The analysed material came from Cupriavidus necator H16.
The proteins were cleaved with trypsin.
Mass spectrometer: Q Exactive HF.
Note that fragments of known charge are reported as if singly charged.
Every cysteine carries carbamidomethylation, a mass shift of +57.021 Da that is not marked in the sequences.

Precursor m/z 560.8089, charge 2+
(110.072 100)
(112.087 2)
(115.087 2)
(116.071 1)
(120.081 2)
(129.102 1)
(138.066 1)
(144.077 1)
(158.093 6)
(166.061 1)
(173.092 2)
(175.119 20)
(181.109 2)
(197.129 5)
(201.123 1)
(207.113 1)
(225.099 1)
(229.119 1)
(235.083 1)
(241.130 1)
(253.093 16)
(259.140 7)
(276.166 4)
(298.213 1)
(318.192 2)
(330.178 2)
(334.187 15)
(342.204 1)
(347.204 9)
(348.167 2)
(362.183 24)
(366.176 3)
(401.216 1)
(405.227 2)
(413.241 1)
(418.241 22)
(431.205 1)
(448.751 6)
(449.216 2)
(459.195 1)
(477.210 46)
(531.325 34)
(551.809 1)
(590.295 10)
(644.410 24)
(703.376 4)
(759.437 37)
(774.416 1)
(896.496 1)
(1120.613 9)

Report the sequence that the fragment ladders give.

The precursor m/z of 560.8089 at charge 2+ translates to a neutral mass of 1119.603 Da.

y ions read from the C-terminal end; the starting point is water plus a proton (19.018):
y1 175.119: +156.101 = R
y2 276.166: +101.047 = T
y3 347.204: +71.038 = A
y4 418.241: +71.037 = A
y5 531.325: +113.084 = L/I
y6 644.410: +113.085 = L/I
y7 759.437: +115.027 = D
y8 896.496: +137.059 = H
Between the last y ion and the whole peptide (MH+): 224.11 = residues not identified by this step

b series | from N-terminus | start H+ (1.007):
b? 362.183: +361.176 = residues not identified by this step
b? 477.210: +115.027 = D
b? 590.295: +113.085 = L/I
b? 703.376: +113.081 = L/I
b? 774.416: +71.040 = A
Spacing between the final b ion and MH+ minus water: 328.18 = residues not identified by this step

From these steps alone: <gap 224.11>HDLLAATR. L = Leu or Ile.

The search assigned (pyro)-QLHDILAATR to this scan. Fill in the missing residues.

(pyro)-QL accounts for the 224.11 gap (calc. 224.116).
The peptide's calculated mass is 1119.604 Da.

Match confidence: 0.99
Explained peaks:
immonium H 110.072
b4 477.210
y7 759.437
y5 531.325
b3 362.183
y6 644.410
y4 418.241
y1 175.119
internal HD 253.093
a3 334.187
b5 590.295
precursor 1120.613
y3 347.204
y2-NH3 259.140
y8++ 448.751
y1-NH3 158.093
a2 197.129
b6 703.376
y2 276.166
internal LHD 366.176
y3-NH3 330.178
a4 449.216
immonium R-NH3 112.087
internal AT 173.092
internal DIL 342.204
y4-NH3 401.216
b7 774.416
internal DI 229.119
y8 896.496
internal HD-CO 225.099
b2-H2O 207.113
internal DILA 413.241
internal DI-CO 201.123
precursor-H2O++ 551.809
internal ILA 298.213
b4-H2O 459.195